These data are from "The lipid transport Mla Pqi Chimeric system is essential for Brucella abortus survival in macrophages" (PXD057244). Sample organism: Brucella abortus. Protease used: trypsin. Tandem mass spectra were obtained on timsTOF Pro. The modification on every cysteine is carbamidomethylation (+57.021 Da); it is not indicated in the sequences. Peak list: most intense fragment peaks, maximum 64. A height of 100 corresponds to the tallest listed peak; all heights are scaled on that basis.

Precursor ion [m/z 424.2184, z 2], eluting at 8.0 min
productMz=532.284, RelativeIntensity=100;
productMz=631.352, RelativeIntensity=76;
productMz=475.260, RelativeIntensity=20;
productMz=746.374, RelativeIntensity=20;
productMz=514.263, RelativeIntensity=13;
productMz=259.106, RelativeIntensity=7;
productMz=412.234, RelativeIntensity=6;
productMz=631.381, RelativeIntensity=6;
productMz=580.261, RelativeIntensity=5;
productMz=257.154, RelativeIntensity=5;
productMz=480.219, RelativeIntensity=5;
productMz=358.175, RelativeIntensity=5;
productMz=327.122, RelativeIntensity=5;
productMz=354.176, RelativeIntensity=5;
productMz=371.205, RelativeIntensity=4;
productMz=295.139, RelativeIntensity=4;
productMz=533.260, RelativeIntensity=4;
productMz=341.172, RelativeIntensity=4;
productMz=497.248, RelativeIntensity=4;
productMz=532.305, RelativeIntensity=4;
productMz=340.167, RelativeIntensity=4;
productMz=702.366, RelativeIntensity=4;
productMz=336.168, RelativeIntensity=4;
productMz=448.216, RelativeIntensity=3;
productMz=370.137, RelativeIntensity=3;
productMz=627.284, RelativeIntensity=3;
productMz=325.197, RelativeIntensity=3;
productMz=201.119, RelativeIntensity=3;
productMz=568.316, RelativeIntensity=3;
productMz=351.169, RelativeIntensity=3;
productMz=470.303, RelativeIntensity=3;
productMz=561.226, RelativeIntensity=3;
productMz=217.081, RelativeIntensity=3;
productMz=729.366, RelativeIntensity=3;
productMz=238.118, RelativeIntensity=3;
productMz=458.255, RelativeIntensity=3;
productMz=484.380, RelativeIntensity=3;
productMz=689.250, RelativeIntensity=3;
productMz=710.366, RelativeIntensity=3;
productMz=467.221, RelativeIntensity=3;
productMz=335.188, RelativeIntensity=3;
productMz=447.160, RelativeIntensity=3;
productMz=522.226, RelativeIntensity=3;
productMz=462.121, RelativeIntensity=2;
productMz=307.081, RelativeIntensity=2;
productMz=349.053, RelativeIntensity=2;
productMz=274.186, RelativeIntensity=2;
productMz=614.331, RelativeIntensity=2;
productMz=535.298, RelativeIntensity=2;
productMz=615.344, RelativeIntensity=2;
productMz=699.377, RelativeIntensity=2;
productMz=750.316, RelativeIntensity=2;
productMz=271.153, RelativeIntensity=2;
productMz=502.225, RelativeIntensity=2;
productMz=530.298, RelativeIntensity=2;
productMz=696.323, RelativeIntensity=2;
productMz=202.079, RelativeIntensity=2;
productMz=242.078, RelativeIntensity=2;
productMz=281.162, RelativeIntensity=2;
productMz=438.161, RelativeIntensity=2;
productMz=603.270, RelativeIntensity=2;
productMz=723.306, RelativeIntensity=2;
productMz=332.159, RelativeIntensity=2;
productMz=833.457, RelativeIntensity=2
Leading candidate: TDVGSNVR [0.99]
Mods: none
Formula: C33H58N12O14
Calculated mass: 846.4195 Da
Protein match: Aspartate--tRNA(Asp/Asn) ligase (aspS, Q57DZ8)
Protein positions: 15-22
Organism: Brucella abortus
Order not shown by the fragments: S5-N6, V7-R8
Fragment matches:
productMz=532.284, RelativeIntensity=100, label=y5;
productMz=631.352, RelativeIntensity=76, label=y6;
productMz=475.260, RelativeIntensity=20, label=y4;
productMz=746.374, RelativeIntensity=20, label=y7;
productMz=514.263, RelativeIntensity=13, label=y5-H2O;
productMz=259.106, RelativeIntensity=7, label=none;
productMz=412.234, RelativeIntensity=6, label=none;
productMz=631.381, RelativeIntensity=6, label=none;
productMz=580.261, RelativeIntensity=5, label=none;
productMz=257.154, RelativeIntensity=5, label=none;
productMz=480.219, RelativeIntensity=5, label=none;
productMz=358.175, RelativeIntensity=5, label=none;
productMz=327.122, RelativeIntensity=5, label=none;
productMz=354.176, RelativeIntensity=5, label=none;
productMz=371.205, RelativeIntensity=4, label=y3-NH3;
productMz=295.139, RelativeIntensity=4, label=none;
productMz=533.260, RelativeIntensity=4, label=none;
productMz=341.172, RelativeIntensity=4, label=none;
productMz=497.248, RelativeIntensity=4, label=none;
productMz=532.305, RelativeIntensity=4, label=none;
productMz=340.167, RelativeIntensity=4, label=none;
productMz=702.366, RelativeIntensity=4, label=none;
productMz=336.168, RelativeIntensity=4, label=none;
productMz=448.216, RelativeIntensity=3, label=none;
productMz=370.137, RelativeIntensity=3, label=none;
productMz=627.284, RelativeIntensity=3, label=none;
productMz=325.197, RelativeIntensity=3, label=none;
productMz=201.119, RelativeIntensity=3, label=none;
productMz=568.316, RelativeIntensity=3, label=none;
productMz=351.169, RelativeIntensity=3, label=none;
productMz=470.303, RelativeIntensity=3, label=none;
productMz=561.226, RelativeIntensity=3, label=none;
productMz=217.081, RelativeIntensity=3, label=b2;
productMz=729.366, RelativeIntensity=3, label=none;
productMz=238.118, RelativeIntensity=3, label=none;
productMz=458.255, RelativeIntensity=3, label=none;
productMz=484.380, RelativeIntensity=3, label=none;
productMz=689.250, RelativeIntensity=3, label=none;
productMz=710.366, RelativeIntensity=3, label=none;
productMz=467.221, RelativeIntensity=3, label=none;
productMz=335.188, RelativeIntensity=3, label=none;
productMz=447.160, RelativeIntensity=3, label=none;
productMz=522.226, RelativeIntensity=3, label=none;
productMz=462.121, RelativeIntensity=2, label=none;
productMz=307.081, RelativeIntensity=2, label=none;
productMz=349.053, RelativeIntensity=2, label=none;
productMz=274.186, RelativeIntensity=2, label=y2;
productMz=614.331, RelativeIntensity=2, label=y6-NH3;
productMz=535.298, RelativeIntensity=2, label=none;
productMz=615.344, RelativeIntensity=2, label=none;
productMz=699.377, RelativeIntensity=2, label=none;
productMz=750.316, RelativeIntensity=2, label=none;
productMz=271.153, RelativeIntensity=2, label=none;
productMz=502.225, RelativeIntensity=2, label=none;
productMz=530.298, RelativeIntensity=2, label=none;
productMz=696.323, RelativeIntensity=2, label=none;
productMz=202.079, RelativeIntensity=2, label=internal SN;
productMz=242.078, RelativeIntensity=2, label=none;
productMz=281.162, RelativeIntensity=2, label=none;
productMz=438.161, RelativeIntensity=2, label=none;
productMz=603.270, RelativeIntensity=2, label=none;
productMz=723.306, RelativeIntensity=2, label=none;
productMz=332.159, RelativeIntensity=2, label=none;
productMz=833.457, RelativeIntensity=2, label=none